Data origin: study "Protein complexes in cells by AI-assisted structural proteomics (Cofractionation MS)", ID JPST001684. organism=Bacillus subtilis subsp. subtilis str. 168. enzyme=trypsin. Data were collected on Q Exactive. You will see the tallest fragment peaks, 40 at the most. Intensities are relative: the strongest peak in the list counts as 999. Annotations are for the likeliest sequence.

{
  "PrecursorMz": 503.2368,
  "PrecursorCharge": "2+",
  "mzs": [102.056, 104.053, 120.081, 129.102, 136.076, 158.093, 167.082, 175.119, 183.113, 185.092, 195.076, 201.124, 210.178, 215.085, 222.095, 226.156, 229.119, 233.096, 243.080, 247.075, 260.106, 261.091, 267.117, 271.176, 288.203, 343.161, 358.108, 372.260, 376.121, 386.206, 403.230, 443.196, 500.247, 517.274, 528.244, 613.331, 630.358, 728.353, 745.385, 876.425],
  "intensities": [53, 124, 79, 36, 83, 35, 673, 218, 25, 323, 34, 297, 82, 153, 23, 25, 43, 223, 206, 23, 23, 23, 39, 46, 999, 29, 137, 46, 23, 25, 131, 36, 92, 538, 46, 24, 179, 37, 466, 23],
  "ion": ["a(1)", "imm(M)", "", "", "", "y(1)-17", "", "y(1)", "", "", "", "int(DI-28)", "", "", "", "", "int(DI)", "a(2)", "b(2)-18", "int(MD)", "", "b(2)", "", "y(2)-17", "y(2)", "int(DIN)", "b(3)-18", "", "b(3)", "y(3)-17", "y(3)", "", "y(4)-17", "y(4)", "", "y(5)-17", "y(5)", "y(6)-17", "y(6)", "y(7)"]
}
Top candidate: EMDINDLR (99%)
Modified residues: none
Calculated mass: 1004.4597 Da
Mass error: -0.6 ppm
Bond coverage: 7 of 7
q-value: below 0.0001
Precursor neutral mass: 1004.459 Da
Order taken from the database: none